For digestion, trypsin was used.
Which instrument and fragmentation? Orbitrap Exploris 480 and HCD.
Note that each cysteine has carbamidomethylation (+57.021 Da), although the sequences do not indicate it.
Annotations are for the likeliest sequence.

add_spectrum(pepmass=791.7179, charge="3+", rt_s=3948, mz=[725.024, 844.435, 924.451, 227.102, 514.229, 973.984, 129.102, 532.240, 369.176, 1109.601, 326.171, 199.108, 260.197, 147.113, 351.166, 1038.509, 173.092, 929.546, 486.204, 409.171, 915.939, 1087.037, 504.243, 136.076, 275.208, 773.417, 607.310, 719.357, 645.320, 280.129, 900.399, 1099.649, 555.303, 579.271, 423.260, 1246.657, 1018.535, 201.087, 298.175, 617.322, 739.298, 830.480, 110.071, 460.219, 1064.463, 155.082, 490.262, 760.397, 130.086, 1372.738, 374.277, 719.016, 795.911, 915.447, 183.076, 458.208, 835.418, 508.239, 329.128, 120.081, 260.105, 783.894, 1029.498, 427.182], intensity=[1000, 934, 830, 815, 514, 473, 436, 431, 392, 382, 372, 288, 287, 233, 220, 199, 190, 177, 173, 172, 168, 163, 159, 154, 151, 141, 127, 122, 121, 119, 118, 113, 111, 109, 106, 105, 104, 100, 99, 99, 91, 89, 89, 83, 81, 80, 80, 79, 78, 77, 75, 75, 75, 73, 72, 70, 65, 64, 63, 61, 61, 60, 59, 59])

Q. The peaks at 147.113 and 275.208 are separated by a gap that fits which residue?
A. The gap comes to 128.095. The residue that fits is lysine (K), residue mass 128.095.

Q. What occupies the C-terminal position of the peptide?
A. K, that is, lysine.

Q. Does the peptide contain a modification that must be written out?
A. The answer is no.

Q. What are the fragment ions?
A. 110.071 -> Imm-H, 120.081 -> Imm-F, 129.102 -> y1-H2O, 130.086 -> y1-NH3, 136.076 -> Imm-Y, 147.113 -> y1, 173.092 -> a2, 183.076 -> b2-H2O, 199.108 -> internal PE-CO, 201.087 -> b2, 227.102 -> internal PE, 260.105 -> internal VC, 275.208 -> y2, 280.129 -> b3-H2O, 326.171 -> internal PEV, 329.128 -> internal CPA, 374.277 -> y3, 409.171 -> b4-H2O, 427.182 -> b4, 460.219 -> internal PQAY, 486.204 -> internal PEVC, 508.239 -> b5-H2O, 555.303 -> y9 2+, 579.271 -> internal PACLH, 725.024 -> y18 3+, 760.397 -> y12 2+, 795.911 -> y13 2+, 844.435 -> y14 2+, 915.447 -> y15-H2O 2+, 915.939 -> y15-NH3 2+, 924.451 -> y15 2+, 973.984 -> y16 2+, 1029.498 -> y17-H2O 2+, 1038.509 -> y17 2+, 1087.037 -> y18 2+, 1109.601 -> y9, 1246.657 -> y10

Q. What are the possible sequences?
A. EAPEVCPACLHPQAYFEVKK
Confidence: 0.99
Other contenders: n/a